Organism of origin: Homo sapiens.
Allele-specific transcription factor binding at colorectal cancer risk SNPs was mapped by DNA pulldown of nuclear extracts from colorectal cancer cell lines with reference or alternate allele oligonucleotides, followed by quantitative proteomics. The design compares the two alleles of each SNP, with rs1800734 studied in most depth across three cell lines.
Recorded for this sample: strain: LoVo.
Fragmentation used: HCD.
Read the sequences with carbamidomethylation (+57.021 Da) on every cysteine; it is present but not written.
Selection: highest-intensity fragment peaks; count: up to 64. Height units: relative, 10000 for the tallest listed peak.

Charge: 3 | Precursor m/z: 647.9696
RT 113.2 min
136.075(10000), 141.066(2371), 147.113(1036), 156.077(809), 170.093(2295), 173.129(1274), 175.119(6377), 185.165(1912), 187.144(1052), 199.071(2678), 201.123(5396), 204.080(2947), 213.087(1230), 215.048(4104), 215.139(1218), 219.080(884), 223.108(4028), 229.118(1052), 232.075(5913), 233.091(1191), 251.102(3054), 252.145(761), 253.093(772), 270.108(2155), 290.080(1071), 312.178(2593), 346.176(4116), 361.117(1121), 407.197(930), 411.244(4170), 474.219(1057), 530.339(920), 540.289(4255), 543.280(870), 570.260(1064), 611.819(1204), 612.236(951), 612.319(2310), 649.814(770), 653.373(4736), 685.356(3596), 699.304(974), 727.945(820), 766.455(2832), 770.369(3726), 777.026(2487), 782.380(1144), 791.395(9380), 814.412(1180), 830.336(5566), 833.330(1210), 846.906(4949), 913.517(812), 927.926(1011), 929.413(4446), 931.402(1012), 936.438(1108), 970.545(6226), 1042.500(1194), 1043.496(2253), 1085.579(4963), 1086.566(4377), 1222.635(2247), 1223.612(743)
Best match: ACEPDFHDGFLLEVHR
ID confidence: 99%
Modified residues: only the fixed ones | Formula: C86H124N24O26S | Precursor error: +1.6 ppm | Intensity explained: 49% | Backbone bonds with an ion: 13 of 15 | From protein: Centrosomal protein of 76 kDa (CEP76, Q8TAP6) | Protein's organism: Homo sapiens | Order not fixed by the main ion series: A1-C2, P4-D5
Fragment ions: {"175.119": "y1+", "312.178": "y2+", "411.244": "y3+", "540.289": "y4+", "653.373": "y5+", "766.455": "y6+", "913.517": "y7+", "970.545": "y8+", "1085.579": "y9+", "543.280": "y9++", "1222.635": "y10+", "611.819": "y10++", "685.356": "y11++", "791.395": "y13++", "232.075": "b2+", "361.117": "b3+", "782.380": "y13-H2O++", "846.906": "y14-H2O++", "204.080": "a2+", "201.123": "internal-EV-CO", "213.087": "internal-PD", "229.118": "internal-EV", "253.093": "internal-HD", "290.080": "internal-CE", "612.236": "internal-PDFHD"}